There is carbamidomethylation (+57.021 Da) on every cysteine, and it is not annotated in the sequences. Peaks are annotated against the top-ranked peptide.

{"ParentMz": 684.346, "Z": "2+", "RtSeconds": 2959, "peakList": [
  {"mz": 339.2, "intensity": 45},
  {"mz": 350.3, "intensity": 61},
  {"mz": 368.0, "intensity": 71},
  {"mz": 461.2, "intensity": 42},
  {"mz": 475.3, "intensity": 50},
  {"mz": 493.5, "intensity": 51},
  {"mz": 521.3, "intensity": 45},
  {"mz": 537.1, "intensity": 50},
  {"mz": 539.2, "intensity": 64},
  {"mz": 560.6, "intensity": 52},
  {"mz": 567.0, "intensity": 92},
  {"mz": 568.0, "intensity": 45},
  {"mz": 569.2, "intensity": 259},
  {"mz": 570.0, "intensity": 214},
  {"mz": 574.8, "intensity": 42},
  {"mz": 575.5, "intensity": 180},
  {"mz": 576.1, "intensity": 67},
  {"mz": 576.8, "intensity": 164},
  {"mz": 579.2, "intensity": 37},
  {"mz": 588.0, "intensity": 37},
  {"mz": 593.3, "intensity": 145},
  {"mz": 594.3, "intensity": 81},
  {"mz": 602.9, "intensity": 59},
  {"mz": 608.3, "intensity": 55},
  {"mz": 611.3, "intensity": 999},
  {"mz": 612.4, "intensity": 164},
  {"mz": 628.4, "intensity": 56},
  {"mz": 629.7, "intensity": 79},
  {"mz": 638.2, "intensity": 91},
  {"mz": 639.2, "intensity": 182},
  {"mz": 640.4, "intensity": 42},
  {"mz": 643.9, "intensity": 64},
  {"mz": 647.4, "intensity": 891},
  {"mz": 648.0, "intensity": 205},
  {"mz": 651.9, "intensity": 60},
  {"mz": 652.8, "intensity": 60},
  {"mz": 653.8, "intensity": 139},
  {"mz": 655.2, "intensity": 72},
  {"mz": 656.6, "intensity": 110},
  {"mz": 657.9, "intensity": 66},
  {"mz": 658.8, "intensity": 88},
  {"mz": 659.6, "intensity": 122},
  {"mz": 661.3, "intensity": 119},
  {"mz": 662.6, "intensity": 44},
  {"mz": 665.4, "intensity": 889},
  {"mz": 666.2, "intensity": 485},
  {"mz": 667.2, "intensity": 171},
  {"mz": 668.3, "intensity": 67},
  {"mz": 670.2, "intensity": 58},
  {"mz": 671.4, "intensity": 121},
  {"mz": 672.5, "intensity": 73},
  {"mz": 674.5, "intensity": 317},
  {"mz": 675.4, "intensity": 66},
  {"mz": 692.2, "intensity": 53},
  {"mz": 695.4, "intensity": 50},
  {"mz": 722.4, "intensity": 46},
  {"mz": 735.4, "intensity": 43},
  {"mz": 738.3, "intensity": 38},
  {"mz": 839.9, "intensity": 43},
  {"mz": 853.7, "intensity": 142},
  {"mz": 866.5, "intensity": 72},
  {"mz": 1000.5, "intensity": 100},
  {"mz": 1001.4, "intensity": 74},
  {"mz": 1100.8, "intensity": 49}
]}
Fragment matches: 339.2 [y3], 368.0 [b3], 569.2 [y9++], 628.4 [b5], 639.2 [y5], 722.4 [y6-H2O], 853.7 [y7], 866.5 [b7], 1000.5 [y8], 1001.4 [y8 isotope]
Rank 1: MVHFLTHYADK(+6) [90%]
Modified residues: a heavy SILAC label on K11
Formula: C57[13C]6H92N16O16S
Calculated mass: 1366.6799 Da
Matched intensity: 12%
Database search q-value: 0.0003
Source protein: PAT complex subunit CCDC47 (Ccdc47, Q9D024)
Organism: Mus musculus
Neutral mass: 1366.677 Da
Order not fixed by the main ion series: M1-V2, A9-K11

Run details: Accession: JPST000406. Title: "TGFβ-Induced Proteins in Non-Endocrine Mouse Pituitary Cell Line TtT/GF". The biological material was derived from Mus musculus. Proteolysis: trypsin. These spectra were measured on LTQ Orbitrap. The fragment scans are low resolution (about ±0.5 m/z).